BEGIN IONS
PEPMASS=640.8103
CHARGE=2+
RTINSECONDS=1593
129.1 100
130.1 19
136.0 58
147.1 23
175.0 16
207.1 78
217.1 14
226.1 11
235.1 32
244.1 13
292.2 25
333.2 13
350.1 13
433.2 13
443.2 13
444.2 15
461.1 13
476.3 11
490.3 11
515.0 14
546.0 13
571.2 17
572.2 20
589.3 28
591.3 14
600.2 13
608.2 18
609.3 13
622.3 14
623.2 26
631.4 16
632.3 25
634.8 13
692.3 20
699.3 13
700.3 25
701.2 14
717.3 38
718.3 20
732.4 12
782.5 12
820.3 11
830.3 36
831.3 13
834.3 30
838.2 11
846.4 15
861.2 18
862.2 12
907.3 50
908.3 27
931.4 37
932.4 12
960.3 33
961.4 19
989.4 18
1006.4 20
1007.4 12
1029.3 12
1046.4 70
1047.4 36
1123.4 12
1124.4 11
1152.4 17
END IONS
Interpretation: AYDTLQQQE(cam)K
How sure: probable
Modified residues: carbamidomethylation on E9
Calculated mass: 1279.6044 Da
Precursor mass error: +1.2 ppm
Bond coverage: 8 of 9
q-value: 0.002
Precursor neutral mass: 1279.606 Da
Order taken from the database: A1-Y2
Fragment matches:
- 129.1: y1-H2O
- 136.0: Imm-Y
- 147.1: y1
- 207.1: a2
- 217.1: b2-H2O
- 235.1: b2
- 333.2: y2
- 350.1: b3
- 433.2: b4-H2O
- 443.2: y3-H2O
- 444.2: y3-NH3
- 461.1: y3
- 571.2: y4-H2O
- 572.2: y4-NH3
- 589.3: y4
- 692.3: b6
- 699.3: y5-H2O
- 700.3: y5-NH3
- 701.2: y5-NH3 isotope
- 717.3: y5
- 718.3: y5 isotope
- 820.3: b7
- 830.3: y6
- 831.3: y6 isotope
- 931.4: y7
- 932.4: y7 isotope
- 1046.4: y8
- 1047.4: y8 isotope

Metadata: The sample derives from Exaiptasia diaphana. Conditions of this sample: material: host tissue fraction (symbionts removed). enzyme=trypsin. Run on Orbitrap Fusion Lumos, fragmented with HCD. Fragment tolerance: 0.5 m/z.